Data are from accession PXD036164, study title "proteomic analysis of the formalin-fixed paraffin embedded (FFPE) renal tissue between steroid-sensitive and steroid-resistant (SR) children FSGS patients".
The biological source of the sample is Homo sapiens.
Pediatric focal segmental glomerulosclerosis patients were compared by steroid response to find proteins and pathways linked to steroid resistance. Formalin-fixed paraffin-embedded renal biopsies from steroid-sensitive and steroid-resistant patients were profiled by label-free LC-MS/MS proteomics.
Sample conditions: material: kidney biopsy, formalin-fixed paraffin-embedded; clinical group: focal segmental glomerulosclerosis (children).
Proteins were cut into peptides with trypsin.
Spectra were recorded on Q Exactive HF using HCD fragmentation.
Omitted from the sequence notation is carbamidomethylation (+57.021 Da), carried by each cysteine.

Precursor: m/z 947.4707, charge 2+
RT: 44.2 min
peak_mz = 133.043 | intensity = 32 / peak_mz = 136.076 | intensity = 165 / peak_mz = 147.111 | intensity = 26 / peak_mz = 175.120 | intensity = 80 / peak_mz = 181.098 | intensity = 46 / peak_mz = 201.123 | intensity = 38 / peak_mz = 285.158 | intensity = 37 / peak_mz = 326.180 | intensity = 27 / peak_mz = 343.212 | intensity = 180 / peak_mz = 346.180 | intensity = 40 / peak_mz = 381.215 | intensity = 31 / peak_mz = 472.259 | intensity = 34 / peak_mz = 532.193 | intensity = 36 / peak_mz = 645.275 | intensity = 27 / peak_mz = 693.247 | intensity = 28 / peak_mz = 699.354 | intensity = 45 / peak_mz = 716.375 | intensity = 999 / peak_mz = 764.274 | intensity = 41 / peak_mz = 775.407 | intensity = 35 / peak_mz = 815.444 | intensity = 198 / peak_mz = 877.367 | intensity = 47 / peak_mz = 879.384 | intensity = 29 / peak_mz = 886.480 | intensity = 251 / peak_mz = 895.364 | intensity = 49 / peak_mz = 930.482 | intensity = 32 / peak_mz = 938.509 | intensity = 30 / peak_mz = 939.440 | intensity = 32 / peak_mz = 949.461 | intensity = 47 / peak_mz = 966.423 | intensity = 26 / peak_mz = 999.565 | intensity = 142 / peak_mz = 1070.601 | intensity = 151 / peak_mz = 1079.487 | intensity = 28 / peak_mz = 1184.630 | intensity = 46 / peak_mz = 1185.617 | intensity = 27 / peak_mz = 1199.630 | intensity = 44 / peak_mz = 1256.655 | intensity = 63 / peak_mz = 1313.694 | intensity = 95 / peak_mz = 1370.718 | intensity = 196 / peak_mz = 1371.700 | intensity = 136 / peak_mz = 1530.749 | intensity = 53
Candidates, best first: {"LSYCGGGEALAVPFEPAR": "99%"}
Modified residues: only the fixed ones
Theoretical neutral mass: 1892.9091 Da
Precursor error: +9.4 ppm
Intensity explained: 81%
Cleavages seen: 14 of 17
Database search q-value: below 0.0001
From protein: UPF0598 protein C8orf82 (C8orf82, Q6P1X6)
Position in protein: 127-144
Observed mass: 1892.927 Da
Order not fixed by the main ion series: L1-S2, P13-F14, P16-A17
Assigned peaks: 133.043 imm C(cam); 136.076 imm Y; 175.120 y1; 201.123 b2; 326.180 y3-NH3; 343.212 y3; 346.180 b3-H2O; 472.259 y4; 699.354 y6-NH3; 716.375 y6; 815.444 y7; 877.367 b9-H2O; 886.480 y8; 895.364 b9; 999.565 y9; 1070.601 y10; 1079.487 b11; 1199.630 y11; 1256.655 y12; 1313.694 y13; 1370.718 y14; 1530.749 y15